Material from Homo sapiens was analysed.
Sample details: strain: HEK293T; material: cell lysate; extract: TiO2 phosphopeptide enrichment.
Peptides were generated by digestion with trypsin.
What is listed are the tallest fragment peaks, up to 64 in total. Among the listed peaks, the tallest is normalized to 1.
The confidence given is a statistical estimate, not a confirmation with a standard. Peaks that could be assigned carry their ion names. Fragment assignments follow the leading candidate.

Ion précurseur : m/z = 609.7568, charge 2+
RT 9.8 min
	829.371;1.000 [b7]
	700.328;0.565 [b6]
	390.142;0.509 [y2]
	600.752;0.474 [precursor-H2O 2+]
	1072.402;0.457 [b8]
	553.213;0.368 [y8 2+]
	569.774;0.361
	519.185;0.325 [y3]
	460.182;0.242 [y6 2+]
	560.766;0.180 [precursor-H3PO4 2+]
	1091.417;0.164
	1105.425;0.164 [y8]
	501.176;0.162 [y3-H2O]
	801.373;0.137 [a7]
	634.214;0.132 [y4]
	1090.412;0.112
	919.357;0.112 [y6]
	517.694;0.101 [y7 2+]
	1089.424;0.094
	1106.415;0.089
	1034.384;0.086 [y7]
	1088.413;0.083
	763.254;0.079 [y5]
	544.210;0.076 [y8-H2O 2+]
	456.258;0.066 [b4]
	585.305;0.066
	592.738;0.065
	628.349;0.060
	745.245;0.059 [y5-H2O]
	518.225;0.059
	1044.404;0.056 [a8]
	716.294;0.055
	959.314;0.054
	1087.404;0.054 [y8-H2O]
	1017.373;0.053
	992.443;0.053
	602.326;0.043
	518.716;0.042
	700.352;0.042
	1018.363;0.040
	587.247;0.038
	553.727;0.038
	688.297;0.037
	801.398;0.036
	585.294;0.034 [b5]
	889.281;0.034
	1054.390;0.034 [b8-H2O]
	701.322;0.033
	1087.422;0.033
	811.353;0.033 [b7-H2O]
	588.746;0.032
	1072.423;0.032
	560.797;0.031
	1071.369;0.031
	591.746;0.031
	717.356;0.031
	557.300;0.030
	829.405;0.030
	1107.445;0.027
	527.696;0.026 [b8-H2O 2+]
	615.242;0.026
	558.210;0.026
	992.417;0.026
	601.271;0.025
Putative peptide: IADREDEY[Phospho]K, probability 99%
Modifications: phosphorylation on Y8; Elemental formula: C48H76N13O22P; Theoretical neutral mass: 1217.4965 Da; Precursor error: +2.0 ppm; Explained intensity: 72%; Bond coverage: 8 of 8; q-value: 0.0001; Taxon: Homo sapiens